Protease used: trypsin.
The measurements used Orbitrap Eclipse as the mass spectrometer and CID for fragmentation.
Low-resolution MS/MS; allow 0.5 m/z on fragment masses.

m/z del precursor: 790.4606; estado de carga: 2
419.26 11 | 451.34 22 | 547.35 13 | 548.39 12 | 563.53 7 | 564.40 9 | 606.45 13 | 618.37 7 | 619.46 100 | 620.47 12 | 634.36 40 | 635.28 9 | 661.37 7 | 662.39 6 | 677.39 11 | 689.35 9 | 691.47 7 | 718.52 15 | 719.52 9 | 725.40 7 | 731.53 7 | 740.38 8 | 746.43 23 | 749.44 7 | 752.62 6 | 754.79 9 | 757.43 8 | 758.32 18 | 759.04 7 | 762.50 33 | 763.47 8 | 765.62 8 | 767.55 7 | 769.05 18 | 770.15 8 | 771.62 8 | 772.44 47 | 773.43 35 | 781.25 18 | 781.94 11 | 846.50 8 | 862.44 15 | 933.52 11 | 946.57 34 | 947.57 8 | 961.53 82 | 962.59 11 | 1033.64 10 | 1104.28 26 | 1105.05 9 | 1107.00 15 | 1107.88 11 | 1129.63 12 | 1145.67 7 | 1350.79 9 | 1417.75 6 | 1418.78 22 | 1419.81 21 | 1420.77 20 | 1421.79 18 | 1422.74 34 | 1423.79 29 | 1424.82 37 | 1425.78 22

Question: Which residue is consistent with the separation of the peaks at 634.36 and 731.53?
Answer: It works out to 97.17, which fits proline (P) (residue mass 97.05).

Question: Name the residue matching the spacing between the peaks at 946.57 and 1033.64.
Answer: Delta = 87.07; match: serine (S) (residue mass 87.03).

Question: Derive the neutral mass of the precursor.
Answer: The calculation (m/z − 1.00728) × 2 returns 1578.907 Da.

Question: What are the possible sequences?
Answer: (+304.21)-NQSPMVPAK(+304.21)
ID confidence: 99%

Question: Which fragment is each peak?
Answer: y1 at 451.34 | y3 at 619.46 | y4 at 718.52 | y6 at 946.57 | y7 at 1033.64 | b1 at 419.26 | b2 at 547.35 | b3 at 634.36 | b4 at 731.53 | b5 at 862.44 | b6 at 961.53 | b8 at 1129.63 | a3 at 606.45 | a6 at 933.52 | y3 iso1 at 620.47 | b3 iso1 at 635.28 | y4 iso1 at 719.52 | y6 iso1 at 947.57 | b6 iso1 at 962.59

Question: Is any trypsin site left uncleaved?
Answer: Zero missed sites.

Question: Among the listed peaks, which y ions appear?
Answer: y1, y3, y4, y6 and y7.

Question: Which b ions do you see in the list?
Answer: b1, b2, b3, b4, b5, b6 and b8.